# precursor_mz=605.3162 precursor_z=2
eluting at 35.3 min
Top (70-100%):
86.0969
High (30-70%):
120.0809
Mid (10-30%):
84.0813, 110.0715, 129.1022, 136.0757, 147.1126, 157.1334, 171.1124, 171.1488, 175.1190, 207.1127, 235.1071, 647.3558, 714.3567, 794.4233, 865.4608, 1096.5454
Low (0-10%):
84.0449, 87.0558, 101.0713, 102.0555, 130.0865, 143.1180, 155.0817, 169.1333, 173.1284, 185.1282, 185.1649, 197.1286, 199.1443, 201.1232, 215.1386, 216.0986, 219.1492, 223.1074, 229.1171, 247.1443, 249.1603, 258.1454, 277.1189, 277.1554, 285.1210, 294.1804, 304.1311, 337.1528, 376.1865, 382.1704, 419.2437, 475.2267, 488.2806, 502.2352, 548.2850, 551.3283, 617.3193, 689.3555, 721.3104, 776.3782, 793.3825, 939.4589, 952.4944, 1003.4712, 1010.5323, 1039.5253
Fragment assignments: 84.0449 (immonium E-H2O), 86.0969 (immonium L/I), 102.0555 (immonium E), 120.0809 (immonium F), 143.1180 (a2), 171.1124 (b2), 175.1190 (y1), 201.1232 (int VE-CO), 219.1492 (int FV-CO), 229.1171 (int VE), 247.1443 (int FV), 258.1454 (b3), 376.1865 (int FVE), 419.2437 (y3), 548.2850 (y4), 647.3558 (y5), 794.4233 (y6), 865.4608 (y7), 952.4944 (y8), 1039.5253 (y9), 1096.5454 (y10)
Proposed sequence: IGSSAFVEMIR
Confidence: 99%
PTMs: none; Formula: C53H88N14O16S; Monoisotopic mass: 1208.6223 Da; Observed mass: 1208.618 Da

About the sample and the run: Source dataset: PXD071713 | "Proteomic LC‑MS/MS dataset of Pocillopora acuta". Organism: Pocillopora acuta. The study asks which coral proteins change at the onset of metamorphosis, from swimming planula to the metamorphosis-committed settler (stage 4). Pools of larvae from distinct brooding Pocillopora acuta parent colonies were sampled at both stages to consider maternal carry-over effects. Sample details: material: whole larvae (pool of 10); time: stage 4 settler. The protease here was trypsin. Instrument used: Q Exactive HF. Fragmentation used: HCD.